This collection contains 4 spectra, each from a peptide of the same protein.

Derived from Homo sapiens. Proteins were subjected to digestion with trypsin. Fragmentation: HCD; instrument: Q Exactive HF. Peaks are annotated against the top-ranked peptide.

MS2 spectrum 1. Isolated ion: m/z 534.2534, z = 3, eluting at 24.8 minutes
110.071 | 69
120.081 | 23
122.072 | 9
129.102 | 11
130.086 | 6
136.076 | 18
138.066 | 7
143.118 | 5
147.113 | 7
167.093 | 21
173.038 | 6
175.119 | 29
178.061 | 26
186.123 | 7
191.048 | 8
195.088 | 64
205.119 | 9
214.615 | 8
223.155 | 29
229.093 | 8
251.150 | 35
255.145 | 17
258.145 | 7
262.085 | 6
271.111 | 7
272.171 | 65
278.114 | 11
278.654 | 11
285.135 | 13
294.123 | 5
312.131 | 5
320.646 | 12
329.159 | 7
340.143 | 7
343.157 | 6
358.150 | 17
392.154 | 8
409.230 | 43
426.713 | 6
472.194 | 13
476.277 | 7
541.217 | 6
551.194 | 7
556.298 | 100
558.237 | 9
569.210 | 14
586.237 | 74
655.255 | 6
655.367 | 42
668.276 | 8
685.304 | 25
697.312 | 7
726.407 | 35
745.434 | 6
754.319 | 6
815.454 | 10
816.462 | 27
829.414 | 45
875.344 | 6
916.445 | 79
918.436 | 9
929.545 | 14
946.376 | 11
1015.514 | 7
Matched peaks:
110.071  immonium H
120.081  immonium F
136.076  immonium Y
167.093  a2
173.038  internal SC-H2O
175.119  y1
191.048  internal SC
195.088  b2
205.119  y3++
229.093  internal NN
255.145  y2-NH3
262.085  internal SCA
272.171  y2
278.114  internal YN
278.654  y4++
285.135  internal FH
340.143  b3-H2O
343.157  b6++
358.150  b3
392.154  internal YNN
409.230  y3
472.194  b4
556.298  y4
558.237  a5
569.210  b5-NH3
586.237  b5
655.367  y5
668.276  b6-NH3
685.304  b6
726.407  y6
754.319  b7-H2O
829.414  y7
875.344  b8
916.445  y8
946.376  b9
1015.514  y9
Leading candidate: GHYNNVSCAVFHPR (confidence 99%)

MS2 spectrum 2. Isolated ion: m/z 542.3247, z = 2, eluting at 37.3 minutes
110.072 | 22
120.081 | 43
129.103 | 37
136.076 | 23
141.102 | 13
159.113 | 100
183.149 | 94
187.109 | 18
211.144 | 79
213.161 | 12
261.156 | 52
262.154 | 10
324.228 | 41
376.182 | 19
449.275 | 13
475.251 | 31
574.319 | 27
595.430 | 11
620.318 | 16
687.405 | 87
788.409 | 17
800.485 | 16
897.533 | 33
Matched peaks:
129.103  y1-H2O
159.113  a2
183.149  internal PL-CO
187.109  b2
211.144  internal PL
213.161  internal LV
261.156  y2
324.228  internal PLL
376.182  y3
449.275  y8++
475.251  y4
574.319  y5
687.405  y6
800.485  y7
897.533  y8
Leading candidate: SVPLLVVDNK (confidence 99%)

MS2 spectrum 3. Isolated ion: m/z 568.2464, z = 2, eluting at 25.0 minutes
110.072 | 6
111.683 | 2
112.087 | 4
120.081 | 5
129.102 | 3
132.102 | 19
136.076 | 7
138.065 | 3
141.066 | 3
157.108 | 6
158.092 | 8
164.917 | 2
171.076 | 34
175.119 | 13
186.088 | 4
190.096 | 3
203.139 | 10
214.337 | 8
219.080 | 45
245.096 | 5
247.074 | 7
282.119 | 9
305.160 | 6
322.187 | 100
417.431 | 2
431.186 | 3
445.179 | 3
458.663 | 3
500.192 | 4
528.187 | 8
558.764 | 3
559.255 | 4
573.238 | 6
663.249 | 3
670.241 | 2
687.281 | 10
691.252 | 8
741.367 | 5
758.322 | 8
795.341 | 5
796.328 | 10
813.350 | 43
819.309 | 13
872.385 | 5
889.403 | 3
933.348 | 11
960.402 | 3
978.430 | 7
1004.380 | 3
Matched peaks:
110.072  immonium H
132.102  y1
136.076  immonium Y
203.139  y2
219.080  a2
247.074  b2
282.119  internal SGH
445.179  internal SGHY
458.663  b8-NH3++
500.192  a5
528.187  b5
691.252  b6
819.309  b7
872.385  y8-NH3
889.403  y8
933.348  b8
1004.380  b9
Leading candidate: DMSGHYQNAL (confidence 99%)

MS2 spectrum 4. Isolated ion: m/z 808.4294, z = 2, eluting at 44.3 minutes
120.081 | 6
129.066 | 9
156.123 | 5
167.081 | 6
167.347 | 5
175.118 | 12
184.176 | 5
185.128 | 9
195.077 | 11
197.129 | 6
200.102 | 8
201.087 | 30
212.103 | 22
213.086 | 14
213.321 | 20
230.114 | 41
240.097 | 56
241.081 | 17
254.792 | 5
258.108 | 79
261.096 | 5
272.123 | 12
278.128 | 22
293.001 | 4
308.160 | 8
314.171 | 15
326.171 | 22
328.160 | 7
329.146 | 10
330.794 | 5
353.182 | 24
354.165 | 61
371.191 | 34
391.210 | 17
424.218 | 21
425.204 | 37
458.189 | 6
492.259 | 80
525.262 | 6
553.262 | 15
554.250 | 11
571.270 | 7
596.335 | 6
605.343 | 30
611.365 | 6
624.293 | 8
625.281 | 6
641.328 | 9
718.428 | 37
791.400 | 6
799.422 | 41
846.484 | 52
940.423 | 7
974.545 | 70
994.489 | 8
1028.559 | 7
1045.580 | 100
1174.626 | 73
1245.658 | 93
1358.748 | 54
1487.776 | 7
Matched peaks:
175.118  y1
185.128  internal IA
200.102  internal AQ
201.087  internal AE
230.114  a2
240.097  b2-H2O
241.081  b2-NH3
258.108  b2
272.123  internal AEA
278.128  y2
314.171  internal EIA
328.160  internal AQQ
329.146  internal EAQ
353.182  b3-H2O
354.165  b3-NH3
371.191  b3
391.210  y3
424.218  b4-H2O
425.204  b4-NH3
492.259  y4
553.262  b5-H2O
554.250  b5-NH3
571.270  b5
605.343  y5
624.293  b6-H2O
625.281  b6-NH3
718.428  y6
799.422  parent-H2O++
846.484  y7
974.545  y8
994.489  b9-NH3
1028.559  y9-NH3
1045.580  y9
1174.626  y10
1245.658  y11
1358.748  y12
1487.776  y13
Leading candidate: QEIAEAQQLITICR (confidence 99%)

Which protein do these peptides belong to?
Coatomer subunit alpha (COPA, P53621).

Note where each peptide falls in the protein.
GHYNNVSCAVFHPR (247-260), DMSGHYQNAL (728-737), SVPLLVVDNK (1035-1044), QEIAEAQQLITICR (1045-1058).

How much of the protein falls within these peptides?
The sequence coverage is 48 of 1224 residues, equal to 4%.